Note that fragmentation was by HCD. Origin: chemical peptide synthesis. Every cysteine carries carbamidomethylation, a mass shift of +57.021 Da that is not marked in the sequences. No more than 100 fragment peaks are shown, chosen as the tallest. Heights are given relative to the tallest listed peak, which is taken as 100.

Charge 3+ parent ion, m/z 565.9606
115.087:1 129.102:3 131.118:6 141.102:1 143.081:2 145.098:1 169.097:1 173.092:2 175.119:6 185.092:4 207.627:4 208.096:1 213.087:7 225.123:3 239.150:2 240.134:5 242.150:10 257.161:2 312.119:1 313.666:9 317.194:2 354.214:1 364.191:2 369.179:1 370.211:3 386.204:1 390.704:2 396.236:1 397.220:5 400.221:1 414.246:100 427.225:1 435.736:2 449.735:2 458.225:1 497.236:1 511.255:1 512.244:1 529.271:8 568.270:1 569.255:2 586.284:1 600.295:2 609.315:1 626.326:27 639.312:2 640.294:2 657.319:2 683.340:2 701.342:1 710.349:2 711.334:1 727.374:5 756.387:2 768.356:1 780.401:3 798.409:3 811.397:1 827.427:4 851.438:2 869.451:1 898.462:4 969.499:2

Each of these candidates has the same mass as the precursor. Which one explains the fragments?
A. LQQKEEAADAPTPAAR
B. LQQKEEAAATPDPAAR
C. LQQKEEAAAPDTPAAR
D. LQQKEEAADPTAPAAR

B, LQQKEEAAATPDPAAR.

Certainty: almost certain, 99%
Interpreted peaks: 175.119 = y1 +R | 317.194 = y3 +AA | 414.246 = y4 +P | 207.627 = y4++ | 529.271 = y5 +D | 626.326 = y6 +P | 313.666 = y6++ | 727.374 = y7 +T | 364.191 = y7++ | 798.409 = y8 +A | 869.451 = y9 +A | 242.150 = b2 +LQ | 370.211 = b3 +Q | 756.387 = b6 +KEE | 827.427 = b7 +A | 898.462 = b8 +A | 449.735 = b8++ | 969.499 = b9 +A | 396.236 = y4-H2O | 397.220 = y4-NH3 | 512.244 = y5-NH3 | 710.349 = y7-NH3 | 780.401 = y8-H2O | 390.704 = y8-H2O++ | 851.438 = y9-H2O | 225.123 = b2-NH3 | 115.087 = int(AA-CO) | 141.102 = int(PA-CO) | 143.081 = int(AA) | 145.098 = int(AT-CO) | 169.097 = int(PA) | 173.092 = int(AT) | 185.092 = int(PD-CO) | 213.087 = int(PD) | 240.134 = int(PAA) | 257.161 = int(QK) | 386.204 = int(QKE) | 458.225 = int(KEEA)